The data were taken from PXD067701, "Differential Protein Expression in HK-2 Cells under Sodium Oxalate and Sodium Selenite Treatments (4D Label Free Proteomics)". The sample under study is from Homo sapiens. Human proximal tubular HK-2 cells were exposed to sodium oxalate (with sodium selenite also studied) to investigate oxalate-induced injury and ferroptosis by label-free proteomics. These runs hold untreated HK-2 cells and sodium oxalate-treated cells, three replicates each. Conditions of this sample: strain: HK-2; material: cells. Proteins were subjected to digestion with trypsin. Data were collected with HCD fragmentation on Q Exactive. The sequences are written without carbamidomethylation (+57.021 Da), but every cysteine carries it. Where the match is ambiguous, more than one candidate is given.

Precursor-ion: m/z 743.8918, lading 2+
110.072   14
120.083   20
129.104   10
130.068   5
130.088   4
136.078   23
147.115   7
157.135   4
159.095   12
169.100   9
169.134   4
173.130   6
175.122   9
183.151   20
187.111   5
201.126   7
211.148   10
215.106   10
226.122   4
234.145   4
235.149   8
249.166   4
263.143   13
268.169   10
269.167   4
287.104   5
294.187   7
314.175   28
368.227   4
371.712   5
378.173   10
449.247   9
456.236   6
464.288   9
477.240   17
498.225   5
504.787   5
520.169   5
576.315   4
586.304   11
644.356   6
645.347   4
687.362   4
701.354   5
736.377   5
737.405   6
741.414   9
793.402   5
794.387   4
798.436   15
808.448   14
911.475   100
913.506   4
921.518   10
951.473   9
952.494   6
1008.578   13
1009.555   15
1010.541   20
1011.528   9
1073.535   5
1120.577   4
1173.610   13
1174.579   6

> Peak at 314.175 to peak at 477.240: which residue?
The distance between the peaks is 163.065, which fits the residue mass of tyrosine (Y), 163.063.

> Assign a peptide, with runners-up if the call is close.
VDVYVPLDFYTR
ID confidence: 99%

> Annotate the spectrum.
{"y7": 911.475, "b3": 314.175, "Y immonium": 136.078, "int. PL-CO": 183.151, "y8": 1010.541, "F immonium": 120.083, "b4": 477.240, "y9": 1173.610, "int. VY": 263.143, "y4": 586.304, "int. DVY": 378.173, "b2": 215.106, "int. PL": 211.148, "y1": 175.122, "a4": 449.247, "int. VY-CO": 235.149, "y7 2+": 456.236, "a2": 187.111, "b5": 576.315}

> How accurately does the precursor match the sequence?
Calculated m/z: 743.8825; error: +12.5 ppm.